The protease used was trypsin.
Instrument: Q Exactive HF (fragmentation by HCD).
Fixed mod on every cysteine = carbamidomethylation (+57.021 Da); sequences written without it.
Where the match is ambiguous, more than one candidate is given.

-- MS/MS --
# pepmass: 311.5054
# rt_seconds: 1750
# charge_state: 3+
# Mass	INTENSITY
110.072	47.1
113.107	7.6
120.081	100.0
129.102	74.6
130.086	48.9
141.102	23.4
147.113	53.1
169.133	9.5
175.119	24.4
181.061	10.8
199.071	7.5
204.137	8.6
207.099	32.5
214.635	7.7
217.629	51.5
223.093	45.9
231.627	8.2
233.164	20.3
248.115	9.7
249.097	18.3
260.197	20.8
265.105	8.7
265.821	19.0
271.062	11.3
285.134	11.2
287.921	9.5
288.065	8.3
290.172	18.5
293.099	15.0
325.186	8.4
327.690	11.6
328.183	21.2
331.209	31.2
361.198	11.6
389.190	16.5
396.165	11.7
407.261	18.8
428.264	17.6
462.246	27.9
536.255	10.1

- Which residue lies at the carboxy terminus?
  Lysine, i.e. K.

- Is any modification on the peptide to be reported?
  Reportable modification: yes; oxidation on M1.

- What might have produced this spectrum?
  M[Oxidation]LQHFIK [good, 90%]

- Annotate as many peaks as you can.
  y1 = 147.113, y2 = 260.197, y3 = 407.261, y3^2 = 204.137, b3 = 389.190, y1-H2O = 129.102, y1-NH3 = 130.086, y5-NH3^2 = 328.183, b3-CH4SO = 325.186, b4-CH4SO = 462.246, precursor-CH4SO^3 = 290.172, immonium H = 110.072, immonium F = 120.081

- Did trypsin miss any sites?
  No.

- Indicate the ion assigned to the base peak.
  m/z 120.081 is immonium F: the immonium ion of phenylalanine.